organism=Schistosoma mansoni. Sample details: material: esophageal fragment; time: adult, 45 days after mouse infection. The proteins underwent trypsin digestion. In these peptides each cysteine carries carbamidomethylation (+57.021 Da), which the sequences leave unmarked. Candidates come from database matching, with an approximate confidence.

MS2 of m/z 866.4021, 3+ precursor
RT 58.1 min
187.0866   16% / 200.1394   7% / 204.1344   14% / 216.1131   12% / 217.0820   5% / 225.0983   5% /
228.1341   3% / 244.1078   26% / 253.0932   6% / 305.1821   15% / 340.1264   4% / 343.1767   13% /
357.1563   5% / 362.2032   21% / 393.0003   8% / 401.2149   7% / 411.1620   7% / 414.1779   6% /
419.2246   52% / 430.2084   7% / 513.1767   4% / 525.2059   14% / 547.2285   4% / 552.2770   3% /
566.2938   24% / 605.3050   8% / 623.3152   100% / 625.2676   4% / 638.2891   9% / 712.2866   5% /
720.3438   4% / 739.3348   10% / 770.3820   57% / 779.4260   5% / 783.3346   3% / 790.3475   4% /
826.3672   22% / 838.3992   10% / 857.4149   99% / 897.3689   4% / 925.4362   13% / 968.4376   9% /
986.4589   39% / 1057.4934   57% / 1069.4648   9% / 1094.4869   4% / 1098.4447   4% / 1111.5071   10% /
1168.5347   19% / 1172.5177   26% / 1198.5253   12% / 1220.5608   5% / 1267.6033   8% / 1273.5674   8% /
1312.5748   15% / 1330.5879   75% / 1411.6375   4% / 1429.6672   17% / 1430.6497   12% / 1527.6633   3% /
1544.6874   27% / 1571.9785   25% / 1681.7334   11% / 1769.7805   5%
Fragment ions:
m/z 204.1344: y2
m/z 305.1821: y3
m/z 362.2032: y4
m/z 419.2246: y5
m/z 566.2938: y6
m/z 623.3152: y7
m/z 770.3820: y8
m/z 857.4149: y9
m/z 986.4589: y10
m/z 1057.4934: y11
m/z 1172.5177: y12
m/z 1273.5674: y13
m/z 1330.5879: y14
m/z 1429.6672: y15
m/z 1544.6874: y16
m/z 1681.7334: y17
m/z 343.1767: b3
m/z 430.2084: b4
m/z 1168.5347: b11
m/z 1267.6033: b12
m/z 401.2149: y5-H2O
m/z 605.3050: y7-H2O
m/z 968.4376: y10-H2O
m/z 1312.5748: y14-H2O
m/z 1411.6375: y15-H2O
m/z 1527.6633: y16-NH3
m/z 200.1394: internal-LN-CO
m/z 216.1131: internal-GW-CO
m/z 217.0820: internal-TD
m/z 225.0983: internal-SH
m/z 228.1341: internal-LN
m/z 244.1078: internal-GW
m/z 253.0932: internal-HD
m/z 340.1264: internal-SHD
m/z 411.1620: internal-ASHD
Possible identities: {"VGWSTLNASHDVGTDAESFGFGGTGK": "99%"}
Modifications: none
Formula: C113H165N31O40
Calculated mass: 2596.1830 Da
Mass error: +0.6 ppm
Intensity explained: 77%
Bond coverage: 18 of 25
From protein: ATP-dependent RNA helicase (A0A3Q0KRM8)
Taxon: Schistosoma mansoni